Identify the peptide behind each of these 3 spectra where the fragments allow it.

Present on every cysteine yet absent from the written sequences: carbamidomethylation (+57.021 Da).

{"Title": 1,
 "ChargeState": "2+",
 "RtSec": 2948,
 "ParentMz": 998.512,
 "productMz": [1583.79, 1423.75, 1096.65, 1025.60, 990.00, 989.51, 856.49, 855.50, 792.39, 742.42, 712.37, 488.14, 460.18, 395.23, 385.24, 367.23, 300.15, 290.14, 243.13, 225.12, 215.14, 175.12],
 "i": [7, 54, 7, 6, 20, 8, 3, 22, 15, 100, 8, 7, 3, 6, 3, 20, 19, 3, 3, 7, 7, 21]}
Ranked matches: {"ELGICPDDAAVIPIKNN[Deamidated]R": "98%"}
Modifications: deamidation on N17 | Calculated monoisotopic mass: 1995.0095 Da | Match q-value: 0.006 | Residues the ladder does not order: E1-L2, P6-D8, A10-V11, P13-N16
Assignments: y1 (175.12) | y2 (290.14) | y6 (742.42) | y7 (855.50) | y9 (1025.60) | y10 (1096.65) | y13 (1423.75) | y13++ (712.37) | y14 (1583.79) | y14++ (792.39) | b2 (243.13) | b3 (300.15) | b2-H2O (225.12) | b4-H2O (395.23) | a2 (215.14) | p-H2O++ (989.51) | p-NH3++ (990.00) | internal-CPDD (488.14)

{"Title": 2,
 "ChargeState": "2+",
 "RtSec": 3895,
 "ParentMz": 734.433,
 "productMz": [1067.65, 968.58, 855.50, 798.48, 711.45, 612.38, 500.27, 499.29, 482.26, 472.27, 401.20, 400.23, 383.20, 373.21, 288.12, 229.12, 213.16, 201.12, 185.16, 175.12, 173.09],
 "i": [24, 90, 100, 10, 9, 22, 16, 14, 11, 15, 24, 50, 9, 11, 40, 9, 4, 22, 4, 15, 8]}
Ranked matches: {"VSLPKSPKMVQPR at M+1": "30%"}
Assignments: y1 (175.12) | y3 (400.23) | y4 (499.29) | y7 (855.50) | b6 (612.38) | b10 (1067.65) | internal-SL (201.12)

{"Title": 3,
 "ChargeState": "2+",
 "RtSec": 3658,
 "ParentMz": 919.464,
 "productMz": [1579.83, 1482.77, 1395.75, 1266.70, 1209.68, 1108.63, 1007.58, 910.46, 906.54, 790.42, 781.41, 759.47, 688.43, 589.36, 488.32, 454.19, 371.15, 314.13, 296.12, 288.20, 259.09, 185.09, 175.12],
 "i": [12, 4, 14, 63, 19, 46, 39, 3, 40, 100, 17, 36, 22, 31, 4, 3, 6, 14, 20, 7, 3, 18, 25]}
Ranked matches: {"Q[Deamidated]EPSQ[Deamidated]GTTTFAVTSILR": "98%"}
Modifications: deamidation on Q1 and deamidation on Q5 | Calculated monoisotopic mass: 1836.9105 Da | Residues the ladder does not order: Q1-E2, S14-I15
Assignments: y1 (175.12) | y2 (288.20) | y4 (488.32) | y5 (589.36) | y6 (688.43) | y7 (759.47) | y8 (906.54) | y9 (1007.58) | y10 (1108.63) | y11 (1209.68) | y12 (1266.70) | y13 (1395.75) | y14 (1482.77) | y15 (1579.83) | y15++ (790.42) | b2 (259.09) | y15-H2O++ (781.41) | p-H2O++ (910.46) | internal-PS (185.09) | internal-EPS-H2O (296.12) | internal-EPS (314.13) | internal-PSQ[Deamidated]G (371.15)

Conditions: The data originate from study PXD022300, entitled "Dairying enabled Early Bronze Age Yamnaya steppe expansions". Taxonomy: Homo sapiens. Ancient dental calculus from individuals of the western Eurasian steppe, from the Eneolithic to the Late Bronze Age, was analysed by shotgun palaeoproteomics. The aim was to detect dietary milk proteins and their animal source, and to test whether dairying began at the start of the Early Bronze Age. Each run is one individual's calculus extract. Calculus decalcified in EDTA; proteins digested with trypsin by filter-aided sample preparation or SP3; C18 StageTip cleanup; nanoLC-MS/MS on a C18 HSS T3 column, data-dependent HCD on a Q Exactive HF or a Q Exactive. enzyme=trypsin. Instrument used: Q Exactive HF.